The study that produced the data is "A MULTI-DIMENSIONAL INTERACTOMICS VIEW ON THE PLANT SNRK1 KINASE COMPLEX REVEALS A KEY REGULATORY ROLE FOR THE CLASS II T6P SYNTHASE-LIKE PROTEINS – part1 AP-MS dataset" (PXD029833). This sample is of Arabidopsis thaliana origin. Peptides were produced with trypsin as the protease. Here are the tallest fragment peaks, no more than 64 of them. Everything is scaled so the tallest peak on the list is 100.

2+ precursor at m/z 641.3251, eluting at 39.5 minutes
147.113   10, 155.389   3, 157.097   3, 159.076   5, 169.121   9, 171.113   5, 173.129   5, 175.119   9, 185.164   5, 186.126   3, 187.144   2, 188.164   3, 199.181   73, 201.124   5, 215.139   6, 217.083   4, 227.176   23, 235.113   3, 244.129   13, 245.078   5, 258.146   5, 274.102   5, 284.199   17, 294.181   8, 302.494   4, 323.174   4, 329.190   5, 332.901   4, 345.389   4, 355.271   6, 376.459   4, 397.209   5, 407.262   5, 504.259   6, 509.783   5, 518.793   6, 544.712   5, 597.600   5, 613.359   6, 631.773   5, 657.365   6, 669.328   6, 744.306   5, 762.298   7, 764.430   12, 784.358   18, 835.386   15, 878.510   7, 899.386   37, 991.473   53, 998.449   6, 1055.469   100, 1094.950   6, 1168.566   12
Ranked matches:
1. LLGVDDM[Oxidation]DIFK, 50%
2. ILGVDDM[Oxidation]DIFK, 50%
These differ only by I and L, which have the same mass.
Neutral mass: 1280.636 Da
Assigned peaks, assuming the first:
147.113   10 "y1", 155.389   3 "?", 157.097   3 "int. GV", 159.076   5 "?", 169.121   9 "?", 171.113   5 "int. LG", 173.129   5 "?", 175.119   9 "?", 185.164   5 "?", 186.126   3 "?", 187.144   2 "?", 188.164   3 "?", 199.181   73 "a2", 201.124   5 "?", 215.139   6 "?", 217.083   4 "?", 227.176   23 "b2", 235.113   3 "?", 244.129   13 "?", 245.078   5 "?", 258.146   5 "?", 274.102   5 "?", 284.199   17 "b3", 294.181   8 "y2", 302.494   4 "?", 323.174   4 "?", 329.190   5 "?", 332.901   4 "?", 345.389   4 "?", 355.271   6 "?", 376.459   4 "?", 397.209   5 "?", 407.262   5 "y3", 504.259   6 "?", 509.783   5 "?", 518.793   6 "?", 544.712   5 "?", 597.600   5 "?", 613.359   6 "?", 631.773   5 "?", 657.365   6 "?", 669.328   6 "y5", 744.306   5 "?", 762.298   7 "?", 764.430   12 "?", 784.358   18 "y6", 835.386   15 "y7-CH4SO", 878.510   7 "?", 899.386   37 "y7", 991.473   53 "y9-CH4SO", 998.449   6 "y8", 1055.469   100 "y9", 1094.950   6 "?", 1168.566   12 "y10"